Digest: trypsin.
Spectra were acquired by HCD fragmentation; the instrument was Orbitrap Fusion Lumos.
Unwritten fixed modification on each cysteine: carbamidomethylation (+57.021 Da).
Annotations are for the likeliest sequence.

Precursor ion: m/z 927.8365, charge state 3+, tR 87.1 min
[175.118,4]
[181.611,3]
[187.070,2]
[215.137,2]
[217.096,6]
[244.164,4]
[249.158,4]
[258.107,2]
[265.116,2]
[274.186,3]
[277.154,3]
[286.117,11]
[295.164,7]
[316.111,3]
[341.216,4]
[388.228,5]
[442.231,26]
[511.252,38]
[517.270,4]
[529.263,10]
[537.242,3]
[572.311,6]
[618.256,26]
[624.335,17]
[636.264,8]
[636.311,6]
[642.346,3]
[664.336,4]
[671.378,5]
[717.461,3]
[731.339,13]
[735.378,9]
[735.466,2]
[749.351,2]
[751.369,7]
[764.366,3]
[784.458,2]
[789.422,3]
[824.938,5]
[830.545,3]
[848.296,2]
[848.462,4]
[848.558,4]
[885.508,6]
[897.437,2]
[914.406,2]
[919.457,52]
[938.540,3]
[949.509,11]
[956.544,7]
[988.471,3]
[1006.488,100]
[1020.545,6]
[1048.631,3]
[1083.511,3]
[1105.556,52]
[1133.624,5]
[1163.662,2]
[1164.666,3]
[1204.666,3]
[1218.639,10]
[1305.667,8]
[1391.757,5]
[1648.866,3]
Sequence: not identified
Neutral mass: 2780.488 Da